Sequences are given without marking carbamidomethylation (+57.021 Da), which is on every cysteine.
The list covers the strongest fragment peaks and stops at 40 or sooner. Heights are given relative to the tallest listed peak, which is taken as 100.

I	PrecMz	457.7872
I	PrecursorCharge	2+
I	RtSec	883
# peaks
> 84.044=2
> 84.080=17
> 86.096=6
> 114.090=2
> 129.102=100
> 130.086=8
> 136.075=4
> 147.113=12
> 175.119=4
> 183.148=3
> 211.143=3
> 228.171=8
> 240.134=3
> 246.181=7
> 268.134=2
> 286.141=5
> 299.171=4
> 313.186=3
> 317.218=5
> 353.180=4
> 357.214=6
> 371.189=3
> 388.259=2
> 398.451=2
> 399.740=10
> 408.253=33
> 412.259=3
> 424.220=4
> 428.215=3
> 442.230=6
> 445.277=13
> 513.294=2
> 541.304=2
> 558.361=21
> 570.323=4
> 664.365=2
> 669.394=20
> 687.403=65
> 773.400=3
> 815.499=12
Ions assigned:
* 147.113 = y1
* 246.181 = y2
* 317.218 = y3
* 388.259 = y4
* 445.277 = y5
* 558.361 = y6
* 687.403 = y7
* 815.499 = y8
* 408.253 = y8²⁺
* 228.171 = b2
* 357.214 = b3
* 669.394 = b7
* 129.102 = y1-H2O
* 130.086 = y1-NH3
* 399.740 = y8-NH3²⁺
* 211.143 = b2-NH3
* 299.171 = internal GAAV
* 313.186 = internal LGAA
* 371.189 = internal ELGA
* 84.044 = E-H2O immonium
* 84.080 = K-NH3 immonium
* 86.096 = L/I immonium
ID: VKELGAAVK, probability 99%
Chemical formula: C41H75N11O12; Calculated monoisotopic mass: 913.5597 Da; Intensity explained: 86%; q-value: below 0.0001; Protein: DnaK family protein (TGME49_226830, S8F106); Species: Toxoplasma gondii; Observed mass: 913.560 Da; Order not fixed by the main ion series: none

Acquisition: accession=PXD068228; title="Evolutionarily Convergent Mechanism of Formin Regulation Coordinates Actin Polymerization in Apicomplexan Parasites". Source species: Toxoplasma gondii ME49. Sample conditions: strain: ME49; extract: in-gel tryptic digest. Proteolytic enzyme: trypsin. Instrument: Orbitrap Eclipse.